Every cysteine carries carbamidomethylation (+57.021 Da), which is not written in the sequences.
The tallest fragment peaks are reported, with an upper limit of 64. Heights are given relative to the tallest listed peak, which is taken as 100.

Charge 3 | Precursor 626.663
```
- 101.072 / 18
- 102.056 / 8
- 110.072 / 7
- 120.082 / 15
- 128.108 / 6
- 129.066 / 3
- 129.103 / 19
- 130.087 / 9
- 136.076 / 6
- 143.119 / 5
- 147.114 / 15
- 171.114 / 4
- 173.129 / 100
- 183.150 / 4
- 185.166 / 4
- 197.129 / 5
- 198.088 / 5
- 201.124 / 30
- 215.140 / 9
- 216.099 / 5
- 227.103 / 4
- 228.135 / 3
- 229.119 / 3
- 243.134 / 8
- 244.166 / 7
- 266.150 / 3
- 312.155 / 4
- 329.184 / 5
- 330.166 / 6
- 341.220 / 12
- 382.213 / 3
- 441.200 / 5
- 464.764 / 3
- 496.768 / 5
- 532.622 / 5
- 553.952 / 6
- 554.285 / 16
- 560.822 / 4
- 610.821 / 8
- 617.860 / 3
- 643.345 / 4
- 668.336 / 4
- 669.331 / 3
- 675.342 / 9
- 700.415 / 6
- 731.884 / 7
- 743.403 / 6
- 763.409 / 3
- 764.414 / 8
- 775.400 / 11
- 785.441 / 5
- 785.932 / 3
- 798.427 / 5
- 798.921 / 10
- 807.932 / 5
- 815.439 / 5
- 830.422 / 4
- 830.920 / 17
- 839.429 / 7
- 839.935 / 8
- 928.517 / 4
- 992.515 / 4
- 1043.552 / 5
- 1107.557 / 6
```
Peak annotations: 147.114 -> y1 +K; 764.414 -> y6; 992.515 -> y8 +LD; 496.768 -> y8^2; 1107.557 -> y9 +D; 554.285 -> y9^2; 610.821 -> y10^2 +I; 675.342 -> y11^2 +E; 731.884 -> y12^2 +L; 775.400 -> y13^2 +S; 839.429 -> y14^2 +Q; 201.124 -> b2 +TV; 329.184 -> b3 +Q; 129.103 -> y1-H2O; 130.087 -> y1-NH3; 700.415 -> y6-CH4SO; 815.439 -> y7-CH4SO; 464.764 -> y8-CH4SO^2; 1043.552 -> y9-CH4SO; 643.345 -> y11-CH4SO^2; 743.403 -> y13-CH4SO^2; 830.422 -> y14-H2O^2; 830.920 -> y14-NH3^2; 312.155 -> b3-NH3; 173.129 -> a2; 198.088 -> internal QS-H2O; 215.140 -> internal LE-CO; 216.099 -> internal QS; 228.135 -> internal VQ; 229.119 -> internal ID; 243.134 -> internal LE; 330.166 -> internal SLE; 101.072 -> Q immonium; 102.056 -> E immonium; 839.935 -> y14^2 13C
Sequence: TVQSLEIDLDSM(ox)RNLK
Match confidence: near certain, 99%
Also possible: n/a
Modifications: oxidation on M12
Monoisotopic mass: 1876.9564 Da
From protein: Keratin, type I cytoskeletal 18 (KRT18, P05783)
Position in protein: 302-317
Protein's organism: Homo sapiens
Neutral mass: 1876.967 Da
Residues the ladder does not order: T1-V2, L9-D10, S11-L15

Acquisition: The sample was prepared from Homo sapiens. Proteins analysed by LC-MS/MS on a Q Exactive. The sample: method: Q Exactive, LC-MS/MS. The proteins underwent trypsin digestion. The method of fragmentation was HCD.